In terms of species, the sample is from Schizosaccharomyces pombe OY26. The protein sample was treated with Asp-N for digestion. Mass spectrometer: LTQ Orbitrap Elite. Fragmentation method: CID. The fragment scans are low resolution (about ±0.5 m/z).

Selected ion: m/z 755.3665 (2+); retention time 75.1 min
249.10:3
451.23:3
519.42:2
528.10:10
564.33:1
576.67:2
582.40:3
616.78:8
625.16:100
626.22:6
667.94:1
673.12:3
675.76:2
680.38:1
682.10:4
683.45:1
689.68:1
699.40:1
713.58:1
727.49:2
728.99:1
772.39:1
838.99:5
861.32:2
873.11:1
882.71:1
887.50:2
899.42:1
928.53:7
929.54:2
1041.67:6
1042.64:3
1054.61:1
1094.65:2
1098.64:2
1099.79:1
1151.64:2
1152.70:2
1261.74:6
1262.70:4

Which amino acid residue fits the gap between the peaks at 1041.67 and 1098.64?
A residue mass of 57.02, that of glycine (G), matches the observed gap of 56.97.

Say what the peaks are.
* 249.10 = y2
* 582.40 = y5
* 1151.64 = y11
* 772.39 = b8
* 928.53 = b10
* 1041.67 = b11
* 1098.64 = b12
* 1261.74 = b13
* 682.10 = b14(2+)
* 451.23 = y4-18
* 929.54 = b10+i
* 1042.64 = b11+i
* 1099.79 = b12+i
* 1152.70 = y11+i

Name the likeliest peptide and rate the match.
AASEGPMKGVLGYTE [secure, 99%]